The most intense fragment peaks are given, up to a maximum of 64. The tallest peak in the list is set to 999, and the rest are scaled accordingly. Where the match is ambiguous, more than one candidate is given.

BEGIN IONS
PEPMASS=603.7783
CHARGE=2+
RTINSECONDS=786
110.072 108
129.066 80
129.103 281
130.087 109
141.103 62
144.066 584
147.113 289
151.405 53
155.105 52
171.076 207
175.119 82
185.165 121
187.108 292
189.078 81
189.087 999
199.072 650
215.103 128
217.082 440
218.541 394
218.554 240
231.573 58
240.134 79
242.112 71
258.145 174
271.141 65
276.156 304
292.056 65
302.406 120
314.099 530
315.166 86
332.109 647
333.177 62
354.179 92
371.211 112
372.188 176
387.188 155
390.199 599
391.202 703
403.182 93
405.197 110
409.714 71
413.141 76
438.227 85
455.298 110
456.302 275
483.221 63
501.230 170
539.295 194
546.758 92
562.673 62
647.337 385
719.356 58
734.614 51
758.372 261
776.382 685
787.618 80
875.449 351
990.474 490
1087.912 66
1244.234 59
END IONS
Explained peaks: 147.113 (y_1 +K) | 276.156 (y_2 +E) | 405.197 (y_3 +E) | 647.337 (y_4 +K(+114.04)) | 776.382 (y_5 +E) | 875.449 (y_6 +V) | 438.227 (y_6^2) | 990.474 (y_7 +D) | 217.082 (b_2 +DT) | 332.109 (b_3 +D) | 129.103 (y_1-H2O) | 130.087 (y_1-NH3) | 258.145 (y_2-H2O) | 387.188 (y_3-H2O) | 315.166 (y_4-H2O^2) | 758.372 (y_5-H2O) | 199.072 (b_2-H2O) | 314.099 (b_3-H2O) | 189.087 (a_2) | 187.108 (DV-CO internal) | 215.103 (DV internal) | 354.179 (EK(+114.04)-H2O internal) | 372.188 (EK(+114.04) internal) | 483.221 (EK(+114.04)E-H2O internal) | 501.230 (EK(+114.04)E internal)
Call: DTDVEK(+114.04)EEK
Probability: 99%
Next best: none close
Modifications: a diglycine remnant of ubiquitin on K6 | Molecular formula: C48H79N13O23 | Calculated mass: 1205.5412 Da | Mass error: +0.7 ppm | Bond coverage: 7 of 8 | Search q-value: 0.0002 | Protein: ATP-binding cassette sub-family A member 13 (ABCA13, Q86UQ4) | Organism: Homo sapiens

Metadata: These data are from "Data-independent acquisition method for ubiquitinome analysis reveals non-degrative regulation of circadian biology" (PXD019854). The sample was obtained from Homo sapiens. Recorded for this sample: strain: U2OS; material: cells; treatment: MG132 (proteasome inhibitor); dose: 10 µM; time: 4 h; medium: DMEM with 10% fetal bovine serum; extract: diGly (K-ε-GG) antibody enrichment; fraction: pool P1. The proteins had been digested by trypsin. MS2 spectra: HCD, acquired on Q Exactive.